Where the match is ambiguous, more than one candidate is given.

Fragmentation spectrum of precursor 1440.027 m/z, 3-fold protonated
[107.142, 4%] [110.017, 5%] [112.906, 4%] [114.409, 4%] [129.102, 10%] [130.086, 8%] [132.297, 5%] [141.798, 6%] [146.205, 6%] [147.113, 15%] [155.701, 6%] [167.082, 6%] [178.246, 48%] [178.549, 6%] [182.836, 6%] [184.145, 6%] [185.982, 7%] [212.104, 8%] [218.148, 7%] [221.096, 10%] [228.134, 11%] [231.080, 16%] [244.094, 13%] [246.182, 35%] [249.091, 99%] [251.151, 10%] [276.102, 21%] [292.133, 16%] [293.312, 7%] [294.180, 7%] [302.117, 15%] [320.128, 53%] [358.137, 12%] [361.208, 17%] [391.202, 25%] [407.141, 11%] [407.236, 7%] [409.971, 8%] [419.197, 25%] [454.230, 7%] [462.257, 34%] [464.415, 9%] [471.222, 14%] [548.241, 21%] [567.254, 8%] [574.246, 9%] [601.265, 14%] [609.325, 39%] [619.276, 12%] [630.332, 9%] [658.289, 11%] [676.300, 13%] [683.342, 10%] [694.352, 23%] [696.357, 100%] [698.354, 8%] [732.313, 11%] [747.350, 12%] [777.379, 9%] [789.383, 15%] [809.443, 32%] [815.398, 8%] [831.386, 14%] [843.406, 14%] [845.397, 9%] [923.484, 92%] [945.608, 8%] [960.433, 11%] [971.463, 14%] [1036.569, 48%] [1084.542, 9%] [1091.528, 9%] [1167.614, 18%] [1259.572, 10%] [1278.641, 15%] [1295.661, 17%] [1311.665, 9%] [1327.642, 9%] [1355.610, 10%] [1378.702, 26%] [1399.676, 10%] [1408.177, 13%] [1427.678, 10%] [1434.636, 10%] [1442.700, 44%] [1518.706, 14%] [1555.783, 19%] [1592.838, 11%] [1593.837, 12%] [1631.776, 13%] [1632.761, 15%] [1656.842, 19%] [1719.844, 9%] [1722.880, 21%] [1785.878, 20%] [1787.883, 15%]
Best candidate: M(ox)TAVEAGISNDLHYLSGSTVNENIETLM(ox)QMINLSFTDVK
Confidence: 98%
Modified residues: oxidation on M1 and oxidation on M28
Formula: C184H297N47O66S3
Calculated monoisotopic mass: 4317.0491 Da
Intensity explained: 68%
Bonds covered: 23 of 38
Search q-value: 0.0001
Ions assigned: 147.11 y1, 246.18 y2, 361.21 y3, 462.26 y4, 609.33 y5, 696.36 y6, 809.44 y7, 923.48 y8, 1036.57 y9, 1167.61 y10, 1295.66 y11, 1442.70 y12, 1555.78 y13, 1656.84 y14, 1785.88 y15, 249.09 b2, 320.13 b3, 419.20 b4, 548.24 b5, 619.28 b6, 676.30 b7, 789.38 b8, 1631.78 b15, 129.10 y1-H2O, 130.09 y1-NH3, 1278.64 y11-NH3, 1378.70 y12-CH4SO, 1592.84 y14-CH4SO, 231.08 b2-H2O, 302.12 b3-H2O, 601.27 b6-H2O, 658.29 b7-H2O, 1632.76 b30-H2O++, 221.10 a2, 292.13 a3, 391.20 a4, 228.13 internal-NI, 244.09 internal-NE, 251.15 internal-LH, 276.10 internal-M(ox)Q, 358.14 internal-NEN, 407.14 internal-M(ox)QM, 471.22 internal-NENI, 1593.84 y14-CH4SO isotope

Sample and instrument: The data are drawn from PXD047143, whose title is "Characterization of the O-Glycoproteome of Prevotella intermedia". The sample comes from Prevotella intermedia ATCC 25611 = DSM 20706. The enzyme used for digestion was trypsin. Acquisition instrument: Orbitrap Fusion Lumos.